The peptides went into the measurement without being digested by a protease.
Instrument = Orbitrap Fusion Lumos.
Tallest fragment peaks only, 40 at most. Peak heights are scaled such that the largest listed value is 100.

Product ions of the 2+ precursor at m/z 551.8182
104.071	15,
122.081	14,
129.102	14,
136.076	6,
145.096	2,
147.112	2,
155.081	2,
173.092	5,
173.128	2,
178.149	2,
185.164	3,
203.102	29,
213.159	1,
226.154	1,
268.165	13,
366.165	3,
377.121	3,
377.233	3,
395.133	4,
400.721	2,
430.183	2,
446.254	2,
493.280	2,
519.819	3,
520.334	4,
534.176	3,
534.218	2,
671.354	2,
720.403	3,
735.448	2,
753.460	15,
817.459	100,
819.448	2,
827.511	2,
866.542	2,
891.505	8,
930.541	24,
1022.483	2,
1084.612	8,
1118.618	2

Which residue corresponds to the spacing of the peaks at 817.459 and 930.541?
Peak-to-peak difference 113.082; matches leucine or isoleucine (L/I), residue mass 113.084.

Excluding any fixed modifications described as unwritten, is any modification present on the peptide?
Yes, it carries oxidation on M7.

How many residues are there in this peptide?
Number of residues: 10.

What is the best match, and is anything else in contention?
ATLPNIM[Oxidation]KAK
Probability: 99%

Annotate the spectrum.
129.102 y(1)-H2O
145.096 a(2)
147.112 y(1)
155.081 b(2)-H2O
173.092 b(2)
268.165 b(3)-H2O
400.721 y(7)-NH3²⁺
493.280 y(4)
519.819 parent-CH4SO²⁺
671.354 int PNIM[Oxidation]KA
720.403 y(6)
753.460 y(7)-CH4SO
817.459 y(7)
866.542 y(8)-CH4SO
930.541 y(8)